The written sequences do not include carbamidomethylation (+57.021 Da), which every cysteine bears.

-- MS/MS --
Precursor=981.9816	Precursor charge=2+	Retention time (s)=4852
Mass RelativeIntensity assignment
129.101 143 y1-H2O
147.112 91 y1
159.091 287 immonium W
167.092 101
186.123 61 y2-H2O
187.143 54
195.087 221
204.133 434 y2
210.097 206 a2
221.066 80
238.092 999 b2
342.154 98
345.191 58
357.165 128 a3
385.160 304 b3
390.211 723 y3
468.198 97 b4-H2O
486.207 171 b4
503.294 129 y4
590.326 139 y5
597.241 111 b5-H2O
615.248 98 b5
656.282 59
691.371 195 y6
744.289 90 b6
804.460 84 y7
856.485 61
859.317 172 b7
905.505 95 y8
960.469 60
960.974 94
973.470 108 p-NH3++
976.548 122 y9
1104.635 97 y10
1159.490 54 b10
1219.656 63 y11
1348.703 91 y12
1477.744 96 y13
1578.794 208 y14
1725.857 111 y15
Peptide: [Carbamyl]-GHFTEEDKATITSLWGK
Match confidence: 0.99
Runners-up: -
Modified residues: carbamylation on the N-terminus
Monoisotopic mass: 1961.9483 Da
Precursor mass error: +0.2 ppm
Backbone bonds with an ion: 15 of 16
Precursor neutral mass: 1961.949 Da
Order taken from the database: G1-H2

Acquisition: The sample was obtained from Homo sapiens. Sample conditions: clinical group: histologically normal; time: fetal; material: testis; extract: basic reversed-phase peptide fractionation; method: basic reversed-phase fractionation, LTQ Orbitrap Elite; fraction: 09. The peptides come from proteins digested with trypsin. Spectra were acquired by HCD fragmentation.